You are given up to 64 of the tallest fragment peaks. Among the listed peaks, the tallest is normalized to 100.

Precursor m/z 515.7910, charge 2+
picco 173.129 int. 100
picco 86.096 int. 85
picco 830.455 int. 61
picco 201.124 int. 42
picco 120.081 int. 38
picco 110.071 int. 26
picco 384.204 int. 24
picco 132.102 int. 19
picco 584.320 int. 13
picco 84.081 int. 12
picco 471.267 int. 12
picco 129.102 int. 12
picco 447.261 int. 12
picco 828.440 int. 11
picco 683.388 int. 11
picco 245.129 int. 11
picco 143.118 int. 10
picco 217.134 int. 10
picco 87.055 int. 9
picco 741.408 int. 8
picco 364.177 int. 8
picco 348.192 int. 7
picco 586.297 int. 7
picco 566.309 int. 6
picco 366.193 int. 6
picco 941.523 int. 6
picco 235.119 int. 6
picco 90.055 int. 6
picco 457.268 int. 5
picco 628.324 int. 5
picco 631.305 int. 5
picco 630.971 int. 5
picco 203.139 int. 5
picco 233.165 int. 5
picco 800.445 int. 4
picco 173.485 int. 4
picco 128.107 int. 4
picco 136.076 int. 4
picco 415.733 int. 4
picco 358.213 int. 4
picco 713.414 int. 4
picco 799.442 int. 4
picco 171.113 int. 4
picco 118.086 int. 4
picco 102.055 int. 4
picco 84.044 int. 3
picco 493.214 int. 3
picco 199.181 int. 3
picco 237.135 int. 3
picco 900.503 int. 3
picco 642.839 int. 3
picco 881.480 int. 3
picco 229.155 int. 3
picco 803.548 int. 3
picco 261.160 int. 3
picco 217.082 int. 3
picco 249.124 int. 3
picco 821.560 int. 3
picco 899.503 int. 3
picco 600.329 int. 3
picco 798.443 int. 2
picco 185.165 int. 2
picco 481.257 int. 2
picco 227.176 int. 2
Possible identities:
  SLFVHPFLA, probability 99%
Chemical formula: C52H75N11O11
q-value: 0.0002
Taxon: Homo sapiens
Stretches of unproven order: S1-L2, P6-F7
Fragment matches: a2 at 173.129 | Imm-L/I at 86.096 | y7 at 830.455 | b2 at 201.124 | Imm-F at 120.081 | Imm-H at 110.071 | int(FVH) at 384.204 | b5 at 584.320 | b8++ at 471.267 | b4 at 447.261 | b7 at 828.440 | y6 at 683.388 | int(PF) at 245.129 | int(PF-CO) at 217.134 | b3 at 348.192 | b5-H2O at 566.309 | b8 at 941.523 | int(HP) at 235.119 | y1 at 90.055 | y2 at 203.139 | int(LF-CO) at 233.165 | a7 at 800.445 | y7++ at 415.733 | int(PFL) at 358.213 | int(VH) at 237.135 | int(LF) at 261.160 | int(FVHP) at 481.257

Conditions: Taxonomy: Homo sapiens. Experimental condition: run type: fraction series; strain: SK-N-MC expressing HLA-A*02:01; material: cells; health: Ewing sarcoma; treatment: interferon gamma; dose: 100 IU/mL; time: 24 h; extract: HLA class I peptides (bb7.2 immunoprecipitation); fraction: 4. Which protease was used? None; the peptides were measured undigested. The instrument was Orbitrap Fusion, and the fragmentation method was HCD.